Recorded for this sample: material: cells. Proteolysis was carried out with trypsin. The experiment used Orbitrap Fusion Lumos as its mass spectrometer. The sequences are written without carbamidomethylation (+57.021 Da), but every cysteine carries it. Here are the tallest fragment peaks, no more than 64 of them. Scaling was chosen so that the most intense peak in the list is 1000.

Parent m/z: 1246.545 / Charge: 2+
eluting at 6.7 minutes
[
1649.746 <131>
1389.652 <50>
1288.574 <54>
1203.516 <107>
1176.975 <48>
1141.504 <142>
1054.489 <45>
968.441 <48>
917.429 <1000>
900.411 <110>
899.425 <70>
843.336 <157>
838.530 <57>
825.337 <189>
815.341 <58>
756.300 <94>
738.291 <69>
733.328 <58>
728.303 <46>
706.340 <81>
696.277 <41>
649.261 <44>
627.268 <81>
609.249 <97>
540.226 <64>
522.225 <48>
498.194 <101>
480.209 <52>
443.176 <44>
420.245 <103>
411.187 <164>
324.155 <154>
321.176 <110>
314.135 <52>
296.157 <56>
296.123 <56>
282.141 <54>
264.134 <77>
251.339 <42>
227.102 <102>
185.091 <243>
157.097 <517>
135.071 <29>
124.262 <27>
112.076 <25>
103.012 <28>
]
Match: SPPESESEPYTFSHPNNGDVSSK (prob. 99%)
Elemental formula: C106H154N28O42
Theoretical neutral mass: 2491.0775 Da
Bonds covered: 13 of 22
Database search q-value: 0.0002
Order taken from the database: S1-P2, S5-E6, S7-E8, P9-Y10, P15-N16, N17-D19, S21-K23
Assigned peaks: 321.176 y(3); 420.245 y(4); 706.340 y(7); 917.429 y(9); 1054.489 y(10); 1141.504 y(11); 1288.574 y(12); 1389.652 y(13); 1649.746 y(15); 185.091 b(2); 282.141 b(3); 411.187 b(4); 627.268 b(6); 843.336 b(8); 899.425 y(9)-H2O; 900.411 y(9)-NH3; 264.134 b(3)-H2O; 480.209 b(5)-H2O; 609.249 b(6)-H2O; 696.277 b(7)-H2O; 825.337 b(8)-H2O; 157.097 a(2); 815.341 a(8); 227.102 internal PE; 296.123 internal PES-H2O; 314.135 internal PES; 324.155 internal PPE; 443.176 internal PESE; 498.194 internal PNNGD; 540.226 internal PPESE; 733.328 internal PYTFSH